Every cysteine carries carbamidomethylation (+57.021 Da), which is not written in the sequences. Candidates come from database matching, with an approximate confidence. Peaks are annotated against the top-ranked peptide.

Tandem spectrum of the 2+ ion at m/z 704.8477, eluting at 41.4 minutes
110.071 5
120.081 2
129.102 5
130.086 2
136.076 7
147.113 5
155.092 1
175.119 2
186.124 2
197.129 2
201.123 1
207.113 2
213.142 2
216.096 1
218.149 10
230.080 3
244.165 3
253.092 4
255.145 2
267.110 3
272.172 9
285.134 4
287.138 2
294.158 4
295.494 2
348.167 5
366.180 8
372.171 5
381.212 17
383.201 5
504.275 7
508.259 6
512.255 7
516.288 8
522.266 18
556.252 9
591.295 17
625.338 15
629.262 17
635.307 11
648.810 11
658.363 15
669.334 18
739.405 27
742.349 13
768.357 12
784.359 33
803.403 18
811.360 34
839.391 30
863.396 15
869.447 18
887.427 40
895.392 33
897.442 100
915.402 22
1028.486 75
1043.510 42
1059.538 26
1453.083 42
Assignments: 147.11 y1, 218.15 y2, 381.21 y3, 512.26 y4, 625.34 y5, 887.43 y7, 1043.51 y8, 366.18 b3, 522.27 b4, 669.33 b5, 784.36 b6, 897.44 b7, 1028.49 b8, 129.10 y1-H2O, 130.09 y1-NH3, 348.17 b3-H2O, 201.12 a2, 869.45 a7, 253.09 int(DH), 556.25 int(DHK(fo)F), 110.07 H immonium, 120.08 F immonium, 136.08 Y immonium
Ranked matches:
- LDHK(fo)FDLMYAK | 90%
Modifications: formylation on K4
Molecular formula: C65H97N15O18S
Error: -3.4 ppm
Explained intensity: 52%
Residues the ladder does not order: L1-H3

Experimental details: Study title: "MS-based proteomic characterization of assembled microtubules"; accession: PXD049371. Sample species: Bos taurus. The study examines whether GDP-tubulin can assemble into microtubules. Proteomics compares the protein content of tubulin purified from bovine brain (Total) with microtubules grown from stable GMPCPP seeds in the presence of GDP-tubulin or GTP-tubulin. The sample: material: assembled microtubules from brain tubulin; treatment: assembly with GDP-tubulin. Proteolysis was carried out with trypsin. MS instrument: Q Exactive HF.